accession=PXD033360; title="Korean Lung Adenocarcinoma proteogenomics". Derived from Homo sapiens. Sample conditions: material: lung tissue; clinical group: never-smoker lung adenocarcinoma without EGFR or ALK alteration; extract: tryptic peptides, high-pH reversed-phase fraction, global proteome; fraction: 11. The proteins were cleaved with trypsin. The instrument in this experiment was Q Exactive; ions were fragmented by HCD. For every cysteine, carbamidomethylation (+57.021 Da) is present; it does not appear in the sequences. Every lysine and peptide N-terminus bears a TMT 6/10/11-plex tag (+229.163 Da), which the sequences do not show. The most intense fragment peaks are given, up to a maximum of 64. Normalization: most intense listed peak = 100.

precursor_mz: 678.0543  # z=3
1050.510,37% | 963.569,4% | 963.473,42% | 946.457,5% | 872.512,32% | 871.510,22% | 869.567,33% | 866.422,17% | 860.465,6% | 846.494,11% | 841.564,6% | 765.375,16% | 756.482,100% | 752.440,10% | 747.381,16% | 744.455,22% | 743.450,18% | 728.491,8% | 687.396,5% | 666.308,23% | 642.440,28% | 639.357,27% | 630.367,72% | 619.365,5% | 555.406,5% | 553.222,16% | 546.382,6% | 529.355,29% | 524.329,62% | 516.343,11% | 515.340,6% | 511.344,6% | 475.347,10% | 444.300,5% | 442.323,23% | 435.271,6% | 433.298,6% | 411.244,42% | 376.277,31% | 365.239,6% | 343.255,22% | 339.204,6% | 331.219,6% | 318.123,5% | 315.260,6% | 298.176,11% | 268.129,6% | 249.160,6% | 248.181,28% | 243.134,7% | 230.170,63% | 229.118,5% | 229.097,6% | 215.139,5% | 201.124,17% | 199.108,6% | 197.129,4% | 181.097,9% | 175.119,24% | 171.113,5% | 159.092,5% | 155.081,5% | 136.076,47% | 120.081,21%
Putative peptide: LVSLNLLSPTVLSMCR - very high
Modified residues: only the fixed ones
Molecular formula: C86[13C]4H159N22[15N]O25S2
Calculated mass: 2031.1423 Da
Error: -0.6 ppm
Bonds covered: 13 of 15
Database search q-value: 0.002
Protein match: Alpha-ketoglutarate-dependent dioxygenase alkB homolog 4 (ALKBH4, Q9NXW9)
Location: 180-195
Measured neutral mass: 2031.141 Da
Order not fixed by the main ion series: S13-C15
Labelled peaks:
- 175.12: y1
- 553.22: y4
- 666.31: y5
- 765.38: y6
- 866.42: y7
- 963.47: y8
- 1050.51: y9
- 343.26: b1
- 442.32: b2
- 529.36: b3
- 642.44: b4
- 756.48: b5
- 869.57: b6
- 318.12: y2-NH3
- 946.46: y8-NH3
- 511.34: b3-H2O
- 315.26: a1
- 728.49: a5
- 298.18: LSP internal
- 230.17: intact tag